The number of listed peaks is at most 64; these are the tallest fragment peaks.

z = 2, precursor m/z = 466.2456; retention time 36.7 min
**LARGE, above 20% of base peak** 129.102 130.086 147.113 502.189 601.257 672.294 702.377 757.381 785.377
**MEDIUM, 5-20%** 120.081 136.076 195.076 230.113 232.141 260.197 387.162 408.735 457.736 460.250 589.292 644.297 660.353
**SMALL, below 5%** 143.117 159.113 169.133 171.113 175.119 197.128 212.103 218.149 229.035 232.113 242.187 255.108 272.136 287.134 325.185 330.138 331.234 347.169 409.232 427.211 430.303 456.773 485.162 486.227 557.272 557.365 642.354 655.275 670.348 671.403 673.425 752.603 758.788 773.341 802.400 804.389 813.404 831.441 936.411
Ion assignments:
y1 +K	147.113
y2 +L	260.197
y3 +A	331.234
y4 +V	430.303
y6 +DD	660.353
y7²⁺ +R	408.735
b2 +DR	272.136
b3 +D	387.162
b4 +D	502.189
b5 +V	601.257
b6 +A	672.294
b7 +L	785.377
y1-H2O	129.102
y1-NH3	130.086
y2-H2O	242.187
b2-NH3	255.108
b4-NH3	485.162
a6	644.297
a7	757.381
prec-NH3²⁺	457.736
VA-CO internal	143.117
VA internal	171.113
RDDV internal	486.227
Top candidate: DRDDVALK
ID confidence: 99%
Alternatives: nothing close
Theoretical neutral mass: 930.4771 Da; Matched intensity: 71%; Bond coverage: 7 of 7

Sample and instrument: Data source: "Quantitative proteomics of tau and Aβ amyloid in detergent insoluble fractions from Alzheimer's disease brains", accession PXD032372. The biological material was derived from Homo sapiens. Conditions of this sample: material: frontal cortex; clinical group: Alzheimer's disease. Digestion was done with trypsin. Instrument: Orbitrap Eclipse; fragmentation: HCD.